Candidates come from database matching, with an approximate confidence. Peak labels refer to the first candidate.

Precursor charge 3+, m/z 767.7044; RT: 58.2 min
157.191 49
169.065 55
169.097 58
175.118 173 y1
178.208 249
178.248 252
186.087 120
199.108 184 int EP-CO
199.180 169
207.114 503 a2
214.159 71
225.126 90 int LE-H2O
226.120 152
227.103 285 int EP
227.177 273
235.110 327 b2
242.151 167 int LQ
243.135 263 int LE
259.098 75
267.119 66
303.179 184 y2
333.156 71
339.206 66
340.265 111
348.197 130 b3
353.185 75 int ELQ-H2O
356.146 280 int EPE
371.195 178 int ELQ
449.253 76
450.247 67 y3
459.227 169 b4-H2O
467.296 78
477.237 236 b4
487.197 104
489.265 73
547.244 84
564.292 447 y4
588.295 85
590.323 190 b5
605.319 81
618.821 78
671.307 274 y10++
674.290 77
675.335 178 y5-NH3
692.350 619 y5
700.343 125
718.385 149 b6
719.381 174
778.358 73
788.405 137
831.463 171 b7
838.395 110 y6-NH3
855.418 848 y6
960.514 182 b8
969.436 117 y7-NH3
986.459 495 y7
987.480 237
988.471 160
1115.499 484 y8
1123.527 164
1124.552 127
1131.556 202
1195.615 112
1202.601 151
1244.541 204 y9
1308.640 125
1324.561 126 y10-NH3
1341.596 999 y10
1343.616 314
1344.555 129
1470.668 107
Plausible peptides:
- SFLELQLEPEEMYQNFQR (confidence 0.99)
Chemical formula: C103H153N25O33S
Theoretical neutral mass: 2300.0783 Da
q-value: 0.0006
Measured neutral mass: 2300.091 Da
Order taken from the database: S1-F2

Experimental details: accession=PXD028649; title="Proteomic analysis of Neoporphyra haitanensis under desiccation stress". Source species: Pyropia haitanensis. Sample details: material: thalli; treatment: hydrated (control). Enzymatic digestion was performed using trypsin. Acquisition details: instrument Orbitrap Fusion Lumos, fragmentation HCD.